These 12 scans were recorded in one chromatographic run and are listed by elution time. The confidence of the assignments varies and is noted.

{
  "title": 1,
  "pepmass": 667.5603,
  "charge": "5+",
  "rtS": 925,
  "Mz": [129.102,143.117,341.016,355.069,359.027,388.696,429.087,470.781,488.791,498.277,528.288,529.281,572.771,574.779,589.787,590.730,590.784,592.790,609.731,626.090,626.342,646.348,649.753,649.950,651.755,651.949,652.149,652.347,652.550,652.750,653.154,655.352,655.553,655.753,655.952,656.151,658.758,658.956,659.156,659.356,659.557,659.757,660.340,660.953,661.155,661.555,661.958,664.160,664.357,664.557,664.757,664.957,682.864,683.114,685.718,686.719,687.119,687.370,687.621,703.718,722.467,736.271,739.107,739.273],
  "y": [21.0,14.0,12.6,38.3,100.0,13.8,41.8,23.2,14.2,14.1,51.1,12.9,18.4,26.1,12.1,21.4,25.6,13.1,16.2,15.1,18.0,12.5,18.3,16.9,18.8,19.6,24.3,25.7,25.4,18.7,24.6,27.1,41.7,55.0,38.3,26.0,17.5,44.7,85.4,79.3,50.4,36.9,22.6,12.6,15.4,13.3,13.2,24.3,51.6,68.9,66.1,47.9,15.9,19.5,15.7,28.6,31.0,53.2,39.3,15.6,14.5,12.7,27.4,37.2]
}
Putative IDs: unknown

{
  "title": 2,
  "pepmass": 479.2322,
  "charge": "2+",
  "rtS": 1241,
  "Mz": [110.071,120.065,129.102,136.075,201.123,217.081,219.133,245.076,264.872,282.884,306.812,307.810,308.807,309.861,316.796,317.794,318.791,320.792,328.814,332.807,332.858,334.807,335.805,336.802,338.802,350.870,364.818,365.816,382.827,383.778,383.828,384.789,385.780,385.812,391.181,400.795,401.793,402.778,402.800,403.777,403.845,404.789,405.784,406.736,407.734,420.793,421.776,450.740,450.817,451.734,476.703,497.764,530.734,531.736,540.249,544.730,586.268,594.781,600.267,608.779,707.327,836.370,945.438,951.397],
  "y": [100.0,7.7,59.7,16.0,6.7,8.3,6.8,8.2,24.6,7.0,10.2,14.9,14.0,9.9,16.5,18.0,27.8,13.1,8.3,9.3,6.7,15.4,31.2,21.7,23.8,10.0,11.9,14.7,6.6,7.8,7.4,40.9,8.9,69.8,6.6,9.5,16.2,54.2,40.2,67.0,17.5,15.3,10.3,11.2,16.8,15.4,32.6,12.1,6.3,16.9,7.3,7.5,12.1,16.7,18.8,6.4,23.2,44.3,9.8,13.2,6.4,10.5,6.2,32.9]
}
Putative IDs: no reliable match

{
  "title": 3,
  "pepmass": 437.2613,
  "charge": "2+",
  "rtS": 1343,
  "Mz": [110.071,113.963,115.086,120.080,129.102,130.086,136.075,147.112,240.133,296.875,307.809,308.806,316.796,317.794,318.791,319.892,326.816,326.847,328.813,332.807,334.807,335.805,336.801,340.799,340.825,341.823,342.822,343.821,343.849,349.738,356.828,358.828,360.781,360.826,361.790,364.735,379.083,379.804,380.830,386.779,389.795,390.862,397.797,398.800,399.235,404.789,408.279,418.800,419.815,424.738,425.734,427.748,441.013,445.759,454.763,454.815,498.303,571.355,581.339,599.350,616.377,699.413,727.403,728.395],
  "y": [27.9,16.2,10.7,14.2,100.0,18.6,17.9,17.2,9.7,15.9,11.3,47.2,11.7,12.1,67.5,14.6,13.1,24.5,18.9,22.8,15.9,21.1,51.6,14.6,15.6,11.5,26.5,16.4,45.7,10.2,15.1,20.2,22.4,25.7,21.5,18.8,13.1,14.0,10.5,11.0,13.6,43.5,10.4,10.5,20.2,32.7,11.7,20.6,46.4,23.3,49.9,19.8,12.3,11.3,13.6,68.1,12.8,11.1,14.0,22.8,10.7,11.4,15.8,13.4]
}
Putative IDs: no peptide assigned

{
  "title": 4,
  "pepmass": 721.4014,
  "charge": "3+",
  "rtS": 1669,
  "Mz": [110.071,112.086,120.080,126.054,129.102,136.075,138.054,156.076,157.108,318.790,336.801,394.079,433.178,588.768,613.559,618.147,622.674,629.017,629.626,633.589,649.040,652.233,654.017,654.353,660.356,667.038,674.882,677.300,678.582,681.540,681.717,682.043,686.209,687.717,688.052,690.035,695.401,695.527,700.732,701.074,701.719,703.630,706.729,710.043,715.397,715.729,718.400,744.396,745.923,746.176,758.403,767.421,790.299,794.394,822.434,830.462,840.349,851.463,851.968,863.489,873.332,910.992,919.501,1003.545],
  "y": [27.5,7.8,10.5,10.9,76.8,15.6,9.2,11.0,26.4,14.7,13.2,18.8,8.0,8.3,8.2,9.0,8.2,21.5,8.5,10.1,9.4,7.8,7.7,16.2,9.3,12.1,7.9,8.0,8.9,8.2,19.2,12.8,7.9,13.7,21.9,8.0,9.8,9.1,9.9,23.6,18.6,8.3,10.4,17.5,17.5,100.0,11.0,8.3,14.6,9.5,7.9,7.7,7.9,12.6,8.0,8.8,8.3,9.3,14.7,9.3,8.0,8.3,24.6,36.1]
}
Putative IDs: unassigned

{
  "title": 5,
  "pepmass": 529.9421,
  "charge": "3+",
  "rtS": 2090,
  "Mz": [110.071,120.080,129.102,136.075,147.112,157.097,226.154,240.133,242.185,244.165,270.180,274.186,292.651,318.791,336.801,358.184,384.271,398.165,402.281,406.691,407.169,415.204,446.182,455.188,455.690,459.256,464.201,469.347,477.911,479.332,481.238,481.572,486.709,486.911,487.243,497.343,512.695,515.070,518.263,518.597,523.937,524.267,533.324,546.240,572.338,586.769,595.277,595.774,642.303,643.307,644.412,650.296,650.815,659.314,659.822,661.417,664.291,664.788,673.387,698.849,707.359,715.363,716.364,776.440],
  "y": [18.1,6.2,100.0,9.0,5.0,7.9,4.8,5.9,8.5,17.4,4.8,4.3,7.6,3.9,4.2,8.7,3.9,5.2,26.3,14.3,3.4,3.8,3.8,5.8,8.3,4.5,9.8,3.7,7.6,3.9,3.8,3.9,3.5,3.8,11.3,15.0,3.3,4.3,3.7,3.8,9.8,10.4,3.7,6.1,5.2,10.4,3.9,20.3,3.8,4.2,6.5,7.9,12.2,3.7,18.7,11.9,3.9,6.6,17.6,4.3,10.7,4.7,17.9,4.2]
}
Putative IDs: unidentified

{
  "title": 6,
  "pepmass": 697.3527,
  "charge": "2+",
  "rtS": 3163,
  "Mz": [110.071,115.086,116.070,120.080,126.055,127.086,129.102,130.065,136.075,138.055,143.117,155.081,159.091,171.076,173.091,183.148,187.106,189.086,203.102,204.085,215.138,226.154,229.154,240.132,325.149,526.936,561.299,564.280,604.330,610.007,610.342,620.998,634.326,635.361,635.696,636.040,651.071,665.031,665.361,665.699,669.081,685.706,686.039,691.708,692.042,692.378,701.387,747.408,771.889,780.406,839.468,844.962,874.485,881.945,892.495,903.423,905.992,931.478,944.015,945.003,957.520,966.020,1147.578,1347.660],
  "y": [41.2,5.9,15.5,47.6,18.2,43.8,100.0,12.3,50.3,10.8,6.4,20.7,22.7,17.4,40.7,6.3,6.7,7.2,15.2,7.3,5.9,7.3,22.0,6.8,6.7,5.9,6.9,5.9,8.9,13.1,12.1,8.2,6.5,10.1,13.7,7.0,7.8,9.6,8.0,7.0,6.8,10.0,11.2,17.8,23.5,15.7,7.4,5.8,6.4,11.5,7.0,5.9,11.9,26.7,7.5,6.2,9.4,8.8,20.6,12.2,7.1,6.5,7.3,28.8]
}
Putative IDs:
  YDLAEIQAVFAGP [0.55]
Peaks accounted for: 116.070 (y1); 173.091 (y2); 561.299 (y6); 931.478 (y9); 155.081 (y2-H2O); 120.080 (imm F); 136.075 (imm Y)

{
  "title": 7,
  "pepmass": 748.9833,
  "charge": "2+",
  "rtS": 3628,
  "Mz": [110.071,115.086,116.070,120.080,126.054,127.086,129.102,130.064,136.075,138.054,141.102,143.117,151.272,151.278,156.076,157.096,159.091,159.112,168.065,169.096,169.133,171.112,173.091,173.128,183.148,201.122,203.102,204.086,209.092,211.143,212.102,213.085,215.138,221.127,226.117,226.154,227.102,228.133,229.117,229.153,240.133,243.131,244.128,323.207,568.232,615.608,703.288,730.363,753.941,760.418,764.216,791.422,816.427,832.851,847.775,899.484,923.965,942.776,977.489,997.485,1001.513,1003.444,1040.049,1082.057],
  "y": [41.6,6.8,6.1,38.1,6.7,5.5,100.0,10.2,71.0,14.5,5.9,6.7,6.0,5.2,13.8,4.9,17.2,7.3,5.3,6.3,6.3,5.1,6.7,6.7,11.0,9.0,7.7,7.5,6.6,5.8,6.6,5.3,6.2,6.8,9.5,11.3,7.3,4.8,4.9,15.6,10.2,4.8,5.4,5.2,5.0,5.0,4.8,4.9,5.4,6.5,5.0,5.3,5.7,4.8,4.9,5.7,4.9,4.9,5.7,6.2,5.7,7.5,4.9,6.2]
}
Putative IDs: unidentified

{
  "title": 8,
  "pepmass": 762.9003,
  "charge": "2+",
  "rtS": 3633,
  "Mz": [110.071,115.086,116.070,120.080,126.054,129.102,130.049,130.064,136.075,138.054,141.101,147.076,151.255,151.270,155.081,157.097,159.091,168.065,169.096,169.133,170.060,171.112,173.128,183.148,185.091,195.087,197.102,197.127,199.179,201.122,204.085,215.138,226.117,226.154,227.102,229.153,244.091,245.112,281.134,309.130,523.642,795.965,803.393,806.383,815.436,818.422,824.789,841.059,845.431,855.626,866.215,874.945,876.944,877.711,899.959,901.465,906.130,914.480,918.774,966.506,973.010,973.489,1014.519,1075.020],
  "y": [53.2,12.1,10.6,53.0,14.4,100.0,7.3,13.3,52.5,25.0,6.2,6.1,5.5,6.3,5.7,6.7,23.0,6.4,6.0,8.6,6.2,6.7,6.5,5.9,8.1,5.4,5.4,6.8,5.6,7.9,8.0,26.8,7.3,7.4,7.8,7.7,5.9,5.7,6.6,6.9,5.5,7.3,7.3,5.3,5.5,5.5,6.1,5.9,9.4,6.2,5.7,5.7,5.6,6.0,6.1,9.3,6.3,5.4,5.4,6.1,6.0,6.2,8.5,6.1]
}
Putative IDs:
  KDIQVPVCPLCNVP [0.30]
Peaks accounted for: 116.070 (y1); 215.138 (y2); 197.127 (y2-H2O); 226.117 (b2-H2O); 227.102 (b2-NH3)

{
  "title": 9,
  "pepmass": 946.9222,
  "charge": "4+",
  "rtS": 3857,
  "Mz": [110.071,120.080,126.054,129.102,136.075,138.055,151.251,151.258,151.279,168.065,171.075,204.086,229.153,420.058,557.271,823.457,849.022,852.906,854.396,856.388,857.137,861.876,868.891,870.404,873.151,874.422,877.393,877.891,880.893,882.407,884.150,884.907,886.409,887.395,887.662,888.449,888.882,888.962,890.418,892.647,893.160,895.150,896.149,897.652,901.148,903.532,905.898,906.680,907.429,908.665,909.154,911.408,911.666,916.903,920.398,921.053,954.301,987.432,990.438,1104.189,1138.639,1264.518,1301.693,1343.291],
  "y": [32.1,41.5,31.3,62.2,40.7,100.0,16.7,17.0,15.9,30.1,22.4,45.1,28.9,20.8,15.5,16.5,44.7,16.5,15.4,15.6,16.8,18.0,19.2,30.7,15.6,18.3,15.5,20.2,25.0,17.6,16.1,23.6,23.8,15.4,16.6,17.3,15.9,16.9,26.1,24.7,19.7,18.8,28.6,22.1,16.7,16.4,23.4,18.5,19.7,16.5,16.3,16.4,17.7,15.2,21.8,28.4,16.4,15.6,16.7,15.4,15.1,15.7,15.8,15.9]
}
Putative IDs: no confident match

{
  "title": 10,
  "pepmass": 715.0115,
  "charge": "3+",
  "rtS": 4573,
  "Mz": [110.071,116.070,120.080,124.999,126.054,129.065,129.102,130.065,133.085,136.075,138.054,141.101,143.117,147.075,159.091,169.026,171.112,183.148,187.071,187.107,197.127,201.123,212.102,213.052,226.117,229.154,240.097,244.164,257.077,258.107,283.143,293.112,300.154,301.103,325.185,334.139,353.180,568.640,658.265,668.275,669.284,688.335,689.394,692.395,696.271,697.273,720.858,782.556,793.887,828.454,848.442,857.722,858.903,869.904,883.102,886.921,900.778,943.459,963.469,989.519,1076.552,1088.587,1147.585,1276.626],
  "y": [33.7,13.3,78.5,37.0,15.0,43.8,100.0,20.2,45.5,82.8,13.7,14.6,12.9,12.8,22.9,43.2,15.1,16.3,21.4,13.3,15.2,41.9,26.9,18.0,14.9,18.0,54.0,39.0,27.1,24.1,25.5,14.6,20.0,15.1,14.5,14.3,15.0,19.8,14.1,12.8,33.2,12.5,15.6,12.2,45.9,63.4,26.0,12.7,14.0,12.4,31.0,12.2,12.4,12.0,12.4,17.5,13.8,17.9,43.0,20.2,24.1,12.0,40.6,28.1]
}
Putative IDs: unknown

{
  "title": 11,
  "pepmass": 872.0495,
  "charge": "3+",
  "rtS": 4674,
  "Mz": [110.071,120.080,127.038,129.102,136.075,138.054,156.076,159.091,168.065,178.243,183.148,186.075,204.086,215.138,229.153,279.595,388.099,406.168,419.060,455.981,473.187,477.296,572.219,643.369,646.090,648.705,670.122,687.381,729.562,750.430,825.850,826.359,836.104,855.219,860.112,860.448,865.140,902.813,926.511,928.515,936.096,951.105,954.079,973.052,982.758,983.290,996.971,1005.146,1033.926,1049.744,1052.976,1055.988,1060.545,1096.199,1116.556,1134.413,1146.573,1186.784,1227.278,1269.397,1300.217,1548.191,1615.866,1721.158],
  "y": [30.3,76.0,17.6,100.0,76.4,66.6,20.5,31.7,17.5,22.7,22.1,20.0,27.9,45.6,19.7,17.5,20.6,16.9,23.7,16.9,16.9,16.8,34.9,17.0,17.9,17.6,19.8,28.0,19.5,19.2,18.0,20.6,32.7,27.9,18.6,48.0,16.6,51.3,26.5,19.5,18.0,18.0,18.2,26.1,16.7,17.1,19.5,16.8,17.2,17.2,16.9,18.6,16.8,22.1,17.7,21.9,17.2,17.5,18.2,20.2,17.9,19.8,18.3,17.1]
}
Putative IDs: unknown

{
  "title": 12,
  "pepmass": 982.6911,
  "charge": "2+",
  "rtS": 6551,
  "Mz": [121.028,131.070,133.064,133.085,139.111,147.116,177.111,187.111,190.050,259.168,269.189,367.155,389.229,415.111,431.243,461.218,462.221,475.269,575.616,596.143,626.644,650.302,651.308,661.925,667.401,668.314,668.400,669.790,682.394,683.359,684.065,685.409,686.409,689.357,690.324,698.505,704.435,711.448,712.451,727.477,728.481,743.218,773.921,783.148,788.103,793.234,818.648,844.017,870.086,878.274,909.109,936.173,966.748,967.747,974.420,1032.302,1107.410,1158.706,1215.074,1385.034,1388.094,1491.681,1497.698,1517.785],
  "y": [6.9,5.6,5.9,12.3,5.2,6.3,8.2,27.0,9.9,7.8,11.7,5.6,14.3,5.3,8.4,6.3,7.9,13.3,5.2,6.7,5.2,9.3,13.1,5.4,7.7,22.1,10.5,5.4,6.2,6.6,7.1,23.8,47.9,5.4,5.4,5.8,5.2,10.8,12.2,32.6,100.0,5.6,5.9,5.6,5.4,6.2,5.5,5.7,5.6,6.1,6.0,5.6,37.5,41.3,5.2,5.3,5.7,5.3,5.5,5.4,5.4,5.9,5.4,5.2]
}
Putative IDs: unassigned

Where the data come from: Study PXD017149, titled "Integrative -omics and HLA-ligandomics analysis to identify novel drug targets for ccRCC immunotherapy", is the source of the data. Species of origin: Homo sapiens. Experimental condition: material: tumor tissue; clinical group: clear cell renal cell carcinoma; extract: HLA class II peptides (Tü39 and L243 immunoprecipitation). The analysis was done without digesting the sample with a protease. MS2 spectra: HCD, acquired on LTQ Orbitrap.